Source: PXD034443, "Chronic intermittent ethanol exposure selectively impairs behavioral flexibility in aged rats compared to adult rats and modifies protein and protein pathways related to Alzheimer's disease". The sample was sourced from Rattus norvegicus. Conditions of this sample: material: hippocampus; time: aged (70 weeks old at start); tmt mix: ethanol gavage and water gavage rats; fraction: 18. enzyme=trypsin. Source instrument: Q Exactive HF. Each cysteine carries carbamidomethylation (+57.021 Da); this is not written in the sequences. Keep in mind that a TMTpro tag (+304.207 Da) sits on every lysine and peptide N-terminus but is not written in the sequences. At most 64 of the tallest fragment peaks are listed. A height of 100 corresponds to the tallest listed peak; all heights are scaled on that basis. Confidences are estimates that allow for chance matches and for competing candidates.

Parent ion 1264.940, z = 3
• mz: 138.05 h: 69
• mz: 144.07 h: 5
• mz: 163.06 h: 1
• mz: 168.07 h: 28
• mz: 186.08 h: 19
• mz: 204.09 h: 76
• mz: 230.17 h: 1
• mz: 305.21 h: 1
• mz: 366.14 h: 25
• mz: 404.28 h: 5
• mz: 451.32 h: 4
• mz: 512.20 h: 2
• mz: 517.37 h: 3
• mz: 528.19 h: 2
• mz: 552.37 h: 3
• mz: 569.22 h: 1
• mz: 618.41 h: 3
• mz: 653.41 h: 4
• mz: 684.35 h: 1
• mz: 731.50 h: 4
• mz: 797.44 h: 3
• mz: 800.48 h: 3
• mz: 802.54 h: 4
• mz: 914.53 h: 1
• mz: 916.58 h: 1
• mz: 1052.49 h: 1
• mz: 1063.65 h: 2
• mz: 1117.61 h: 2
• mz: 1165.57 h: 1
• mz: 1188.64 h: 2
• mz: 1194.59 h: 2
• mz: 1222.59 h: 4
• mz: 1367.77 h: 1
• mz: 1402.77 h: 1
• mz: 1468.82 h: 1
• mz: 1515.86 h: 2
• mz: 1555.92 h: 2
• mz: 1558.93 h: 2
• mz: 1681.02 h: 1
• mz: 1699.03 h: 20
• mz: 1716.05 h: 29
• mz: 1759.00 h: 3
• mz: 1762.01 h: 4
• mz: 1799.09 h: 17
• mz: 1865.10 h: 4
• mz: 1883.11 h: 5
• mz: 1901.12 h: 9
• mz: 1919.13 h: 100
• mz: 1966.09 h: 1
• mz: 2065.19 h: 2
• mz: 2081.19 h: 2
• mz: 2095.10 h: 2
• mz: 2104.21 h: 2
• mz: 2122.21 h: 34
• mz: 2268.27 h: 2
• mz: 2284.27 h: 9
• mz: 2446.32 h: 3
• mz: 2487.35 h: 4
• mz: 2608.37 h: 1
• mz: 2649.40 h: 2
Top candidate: VLTLANFTTK plus an N-glycan near 2077 Da; its composition is open 90%
Precursor neutral mass: 3791.798 Da
Labelled peaks:
| m/z | ion |
|---|---|
| 138.05 | HexNAc fragment oxonium |
| 144.07 | HexNAc fragment oxonium |
| 168.07 | HexNAc-2H2O oxonium |
| 186.08 | HexNAc-H2O oxonium |
| 204.09 | HexNAc oxonium |
| 305.21 | cleaved tag |
| 366.14 | HexHexNAc oxonium |
| 404.28 | b1 |
| 451.32 | y1 |
| 512.20 | HexHexNAcFuc oxonium |
| 517.37 | b2 |
| 528.19 | Hex2HexNAc oxonium |
| 552.37 | y2 |
| 618.41 | b3 |
| 653.41 | y3 |
| 731.50 | b4 |
| 800.48 | y4 |
| 802.54 | b5 |
| 914.53 | y5 |
| 916.58 | b6 |
| 1063.65 | b7 |
| 1716.05 | Y0 |
| 1919.13 | Y1 |
| 2065.19 | Y1+Fuc |
| 2122.21 | Y2 |
| 2268.27 | Y2+Fuc |
| 2284.27 | Y3 |
| 2446.32 | Y4 |
| 2608.37 | Y5 |